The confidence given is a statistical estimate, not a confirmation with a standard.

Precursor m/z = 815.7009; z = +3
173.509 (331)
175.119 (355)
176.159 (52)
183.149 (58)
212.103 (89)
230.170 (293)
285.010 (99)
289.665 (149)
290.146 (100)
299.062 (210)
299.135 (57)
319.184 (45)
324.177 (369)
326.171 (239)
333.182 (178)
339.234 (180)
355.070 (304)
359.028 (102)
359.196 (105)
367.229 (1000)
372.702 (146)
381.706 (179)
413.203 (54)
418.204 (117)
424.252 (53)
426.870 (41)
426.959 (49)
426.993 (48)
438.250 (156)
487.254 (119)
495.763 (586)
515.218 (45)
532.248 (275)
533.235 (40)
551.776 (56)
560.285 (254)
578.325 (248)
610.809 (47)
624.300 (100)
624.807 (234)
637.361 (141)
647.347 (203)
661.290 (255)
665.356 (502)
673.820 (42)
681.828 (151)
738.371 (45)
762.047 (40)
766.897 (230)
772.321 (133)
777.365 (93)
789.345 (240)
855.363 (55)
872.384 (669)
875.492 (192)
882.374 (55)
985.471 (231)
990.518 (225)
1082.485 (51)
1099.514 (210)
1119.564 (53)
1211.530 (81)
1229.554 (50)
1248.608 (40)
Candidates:
1. [TMT6plex]-HPNSPLDEENLT[Phospho]QENQDR: confident
Modifications: a TMT 6/10/11-plex tag on the N-terminus and phosphorylation on T12
Chemical formula: C94[13C]4H155N29[15N]O41P
Calculated monoisotopic mass: 2444.0808 Da
Protein: Alpha-1-antichymotrypsin (SERPINA3, P01011)
Precursor neutral mass: 2444.081 Da
Peptide ends: one end was not made by the enzyme
Stretches of unproven order: P2-N3
Fragment ions:
175.119	y(1)
290.146	y(2)
418.204	y(3)
532.248	y(4)
661.290	y(5)
789.345	y(6)
367.229	b(1)
578.325	b(3)
289.665	b(3)^2
665.356	b(4)
333.182	b(4)^2
381.706	b(5)^2
875.492	b(6)
438.250	b(6)^2
990.518	b(7)
495.763	b(7)^2
1119.564	b(8)
560.285	b(8)^2
1248.608	b(9)
624.807	b(9)^2
681.828	b(10)^2
738.371	b(11)^2
515.218	y(4)-17
772.321	y(6)-17
872.384	y(7)-98
985.471	y(8)-98
1099.514	y(9)-98
647.347	b(4)-18
324.177	b(4)-18^2
372.702	b(5)-18^2
487.254	b(7)-17^2
551.776	b(8)-17^2
339.234	a(1)
637.361	a(4)
212.103	int PN
299.135	int PNS
326.171	int PLD
413.203	int SPLD
624.300	int PNSPLD
230.170	cleaved tag

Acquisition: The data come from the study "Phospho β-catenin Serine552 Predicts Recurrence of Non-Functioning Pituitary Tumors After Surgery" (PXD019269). Sampled organism(s): Homo sapiens. Proteolysis was carried out with trypsin. MS/MS on LTQ Orbitrap, fragmentation by HCD.